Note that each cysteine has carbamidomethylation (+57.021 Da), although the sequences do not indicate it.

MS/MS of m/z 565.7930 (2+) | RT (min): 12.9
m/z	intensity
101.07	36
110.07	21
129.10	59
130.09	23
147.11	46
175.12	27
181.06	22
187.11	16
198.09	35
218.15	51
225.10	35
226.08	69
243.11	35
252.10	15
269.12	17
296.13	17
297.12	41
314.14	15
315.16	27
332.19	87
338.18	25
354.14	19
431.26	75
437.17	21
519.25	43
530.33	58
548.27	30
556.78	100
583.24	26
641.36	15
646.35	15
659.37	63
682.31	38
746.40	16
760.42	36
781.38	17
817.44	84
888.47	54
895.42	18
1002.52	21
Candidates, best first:
1. QNAGTEVVNAK (0.99)
Mods: none; Chemical formula: C46H79N15O18; Error: -1.2 ppm; Matched intensity: 79%; Bond coverage: 10 of 10; From protein: Malate dehydrogenase (LOC116287870, A0A6P8H4G2); Protein positions: 236-246; Termini: one end was not made by the enzyme
Peak assignments:
  147.11 y(1)
  218.15 y(2)
  332.19 y(3)
  431.26 y(4)
  530.33 y(5)
  659.37 y(6)
  760.42 y(7)
  817.44 y(8)
  888.47 y(9)
  1002.52 y(10)
  243.11 b(2)
  314.14 b(3)
  129.10 y(1)-H2O
  130.09 y(1)-NH3
  315.16 y(3)-NH3
  641.36 y(6)-H2O
  225.10 b(2)-H2O
  226.08 b(2)-NH3
  296.13 b(3)-H2O
  297.12 b(3)-NH3
  354.14 b(4)-NH3
  583.24 b(6)-H2O
  682.31 b(7)-H2O
  781.38 b(8)-H2O
  895.42 b(9)-H2O
  101.07 a(1)
  556.78 p-H2O 2+

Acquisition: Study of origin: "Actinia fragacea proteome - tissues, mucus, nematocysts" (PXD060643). The sample was prepared from Actinia fragacea. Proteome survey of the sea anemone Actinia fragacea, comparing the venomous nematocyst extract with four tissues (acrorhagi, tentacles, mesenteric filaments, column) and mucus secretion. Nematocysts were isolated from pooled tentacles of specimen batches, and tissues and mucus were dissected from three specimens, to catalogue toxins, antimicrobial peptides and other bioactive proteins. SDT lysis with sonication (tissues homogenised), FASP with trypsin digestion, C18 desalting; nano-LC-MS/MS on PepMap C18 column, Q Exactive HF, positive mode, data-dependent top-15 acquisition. Recorded for this sample: extract: SDT buffer protein extract, trypsin digest. enzyme=trypsin. Instrument = Q Exactive HF.